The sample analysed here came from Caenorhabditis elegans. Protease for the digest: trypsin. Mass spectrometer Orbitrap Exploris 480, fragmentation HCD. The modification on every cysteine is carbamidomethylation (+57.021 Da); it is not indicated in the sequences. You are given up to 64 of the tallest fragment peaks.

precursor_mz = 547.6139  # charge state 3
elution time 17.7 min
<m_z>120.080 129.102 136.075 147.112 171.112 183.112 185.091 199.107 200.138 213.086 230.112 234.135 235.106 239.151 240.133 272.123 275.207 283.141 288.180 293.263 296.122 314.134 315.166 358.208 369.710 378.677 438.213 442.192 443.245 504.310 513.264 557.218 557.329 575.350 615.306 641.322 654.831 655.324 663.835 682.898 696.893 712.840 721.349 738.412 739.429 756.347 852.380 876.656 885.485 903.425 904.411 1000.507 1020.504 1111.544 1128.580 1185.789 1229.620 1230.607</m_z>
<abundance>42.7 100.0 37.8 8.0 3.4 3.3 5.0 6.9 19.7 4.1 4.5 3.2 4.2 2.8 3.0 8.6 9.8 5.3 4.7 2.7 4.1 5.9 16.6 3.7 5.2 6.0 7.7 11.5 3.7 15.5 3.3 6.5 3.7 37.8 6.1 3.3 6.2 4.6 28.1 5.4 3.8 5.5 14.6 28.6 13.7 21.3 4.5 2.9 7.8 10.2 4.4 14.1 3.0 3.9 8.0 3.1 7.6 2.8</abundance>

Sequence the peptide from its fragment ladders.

The neutral mass is 1639.820 Da for the 3+ precursor at m/z 547.6139.

y ladder, read from the C-terminal end, beginning with water plus a proton (19.018):
y1 147.112: +128.094 = K
y2 275.207: +128.095 = K
y4 504.310: +229.103 = a gap, perhaps Q + T
y5 575.350: +71.040 = A
y6 738.412: +163.062 = Y
y7 885.485: +147.073 = F
y8 1000.507: +115.022 = D
y9 1128.580: +128.073 = Q
y10 1229.620: +101.040 = T
The whole peptide (MH+) lies 411.21 above the last y ion, matching residues not identified by this step

b ions read from the N-terminal end; the starting point is a proton (1.007):
b2 200.138: +199.131 = a gap, perhaps A + K
b3 315.166: +115.028 = D
b5 513.264: +198.098 = a gap, perhaps P + T
b6 641.322: +128.058 = Q
b7 756.347: +115.025 = D
b8 903.425: +147.078 = F

Given the precursor mass, the b ion at 315.166 and the y ion at 1229.620 break bonds that are 97.05 apart: P

Together the steps give <gap 199.131>DPTQDFYA<gap 229.103>KK, with each open stretch written as its mass.

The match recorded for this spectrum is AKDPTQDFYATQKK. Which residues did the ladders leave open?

AK accounts for the 199.131 gap (calc. 199.132).
TQ accounts for the 229.103 gap (calc. 229.106).
Its calculated mass is 1639.821 Da, and the precursor gives 1639.820.

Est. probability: 0.99
Assignments: 147.112 [y1], 275.207 [y2], 504.310 [y4], 575.350 [y5], 288.180 [y5 2+], 738.412 [y6], 369.710 [y6 2+], 885.485 [y7], 443.245 [y7 2+], 1000.507 [y8], 1128.580 [y9], 1229.620 [y10], 615.306 [y10 2+], 663.835 [y11 2+], 721.349 [y12 2+], 200.138 [b2], 315.166 [b3], 513.264 [b5], 641.322 [b6], 756.347 [b7], 378.677 [b7 2+], 903.425 [b8], 129.102 [y1-H2O], 1111.544 [y9-NH3], 654.831 [y11-H2O 2+], 655.324 [y11-NH3 2+], 712.840 [y12-NH3 2+], 183.112 [b2-NH3], 171.112 [internal PT-CO], 185.091 [internal DP-CO], 199.107 [internal PT], 213.086 [internal DP], 230.112 [internal TQ], 235.106 [internal YA], 296.122 [internal DPT-H2O], 314.134 [internal DPT], 358.208 [internal TQK], 442.192 [internal DPTQ], 120.080 [immonium F], 136.075 [immonium Y]